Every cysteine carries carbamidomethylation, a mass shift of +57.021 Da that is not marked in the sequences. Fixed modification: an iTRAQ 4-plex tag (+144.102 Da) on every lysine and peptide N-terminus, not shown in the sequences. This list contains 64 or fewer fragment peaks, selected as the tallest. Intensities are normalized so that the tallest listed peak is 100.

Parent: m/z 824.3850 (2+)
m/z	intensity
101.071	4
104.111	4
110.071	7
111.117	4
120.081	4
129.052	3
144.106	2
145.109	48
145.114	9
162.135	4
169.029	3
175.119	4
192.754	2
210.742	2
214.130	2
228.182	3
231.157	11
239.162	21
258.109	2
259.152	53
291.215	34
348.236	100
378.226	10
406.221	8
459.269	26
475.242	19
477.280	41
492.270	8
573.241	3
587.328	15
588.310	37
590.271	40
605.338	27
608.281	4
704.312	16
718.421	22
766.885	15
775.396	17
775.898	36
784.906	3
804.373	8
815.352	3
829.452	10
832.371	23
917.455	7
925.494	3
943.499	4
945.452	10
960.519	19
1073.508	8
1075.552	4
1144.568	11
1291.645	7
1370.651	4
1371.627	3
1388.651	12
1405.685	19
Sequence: NFS[Phospho]DNQLQEGK [0.99]
Mods: phosphorylation on S3
Calculated monoisotopic mass: 1646.7545 Da
Precursor error: +0.6 ppm
Intensity explained: 76%
Neutral mass: 1646.755 Da
Order not shown by the fragments: N5-Q6
Fragment matches: 101.071 is imm Q, 120.081 is imm F, 145.109 is tag ion, 231.157 is a1, 258.109 is int QE, 259.152 is b1, 291.215 is y1, 348.236 is y2, 378.226 is a2, 406.221 is b2, 459.269 is y3-H2O, 475.242 is b3-H3PO4, 477.280 is y3, 587.328 is y4-H2O, 588.310 is y4-NH3, 590.271 is b4-H3PO4, 605.338 is y4, 704.312 is b5-H3PO4, 718.421 is y5, 775.396 is precursor-H3PO4^2+, 829.452 is y6-NH3, 832.371 is b6-H3PO4, 943.499 is y7-NH3, 945.452 is b7-H3PO4, 960.519 is y7, 1073.508 is b8-H3PO4, 1075.552 is y8, 1144.568 is y9-H3PO4, 1291.645 is y10-H3PO4

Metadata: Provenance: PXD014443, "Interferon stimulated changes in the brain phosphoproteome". Organism(s): Mus musculus. Proteolysis: trypsin. Instrument for these spectra: Q Exactive.